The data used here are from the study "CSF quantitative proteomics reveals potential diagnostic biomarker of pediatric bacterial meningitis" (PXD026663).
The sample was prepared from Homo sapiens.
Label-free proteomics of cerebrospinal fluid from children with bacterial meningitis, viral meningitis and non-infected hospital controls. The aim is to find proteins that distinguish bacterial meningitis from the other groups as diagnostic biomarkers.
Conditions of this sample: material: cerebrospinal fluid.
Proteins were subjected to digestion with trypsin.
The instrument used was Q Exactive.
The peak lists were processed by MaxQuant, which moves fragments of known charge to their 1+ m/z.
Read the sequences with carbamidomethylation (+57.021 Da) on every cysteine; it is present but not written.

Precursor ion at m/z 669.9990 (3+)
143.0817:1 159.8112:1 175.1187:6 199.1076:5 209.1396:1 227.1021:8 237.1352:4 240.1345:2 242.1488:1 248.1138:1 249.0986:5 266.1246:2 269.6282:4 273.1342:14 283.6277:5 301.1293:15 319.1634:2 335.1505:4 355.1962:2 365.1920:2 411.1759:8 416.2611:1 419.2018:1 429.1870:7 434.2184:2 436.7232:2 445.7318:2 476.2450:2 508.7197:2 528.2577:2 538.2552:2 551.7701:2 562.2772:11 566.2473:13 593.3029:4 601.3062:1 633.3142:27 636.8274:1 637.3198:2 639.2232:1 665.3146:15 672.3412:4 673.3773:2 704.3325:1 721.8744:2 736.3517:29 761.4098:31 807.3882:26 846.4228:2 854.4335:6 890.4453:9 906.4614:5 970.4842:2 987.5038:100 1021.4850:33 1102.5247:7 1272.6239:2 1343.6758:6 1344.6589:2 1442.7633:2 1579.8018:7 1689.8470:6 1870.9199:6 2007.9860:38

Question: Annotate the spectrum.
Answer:
175.12,y1 +R
434.22,y3 +QM
562.28,y4 +Q
633.31,y5 +A
761.41,y6 +K
890.45,y7 +E
445.73,y7++
987.50,y8 +P
1102.52,y9 +D
551.77,y9++
601.31,y10++ +V
636.83,y11++ +A
1343.68,y12 +A
672.34,y12++
721.87,y13++ +V
1579.80,y14 +H
854.43,y15++ +Q
1870.92,y16 +Y
301.13,b2 +HY
429.19,b3 +Q
566.25,b4 +H
283.63,b4++
665.31,b5 +V
736.35,b6 +A
807.39,b7 +A
906.46,b8 +V
1021.49,b9 +D
436.72,y7-H2O++
970.48,y8-NH3
1689.85,y15-H2O
411.18,b3-H2O
273.13,a2
538.26,a4
637.32,a5
2007.99,p
143.08,AA internal
199.11,PE-CO internal
209.14,HV-CO internal
227.10,PE internal
237.14,HV internal
242.15,VAA internal
266.12,QH internal
355.20,PEK internal
365.19,QHV internal
528.26,YQHV internal

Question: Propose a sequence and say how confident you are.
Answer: HYQHVAAVDPEKAQQMR, probability 99%

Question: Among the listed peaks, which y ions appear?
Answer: y1, y3, y4, y5, y6, y7, y8, y9, y10, y11, y12, y13, y14, y15 and y16.

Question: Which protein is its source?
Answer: Amyloid beta precursor like protein 1 (APLP1, P51693), residues 430 to 446.

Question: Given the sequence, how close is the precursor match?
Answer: The theoretical value, m/z 669.9988, yields a relative error of +0.3 ppm.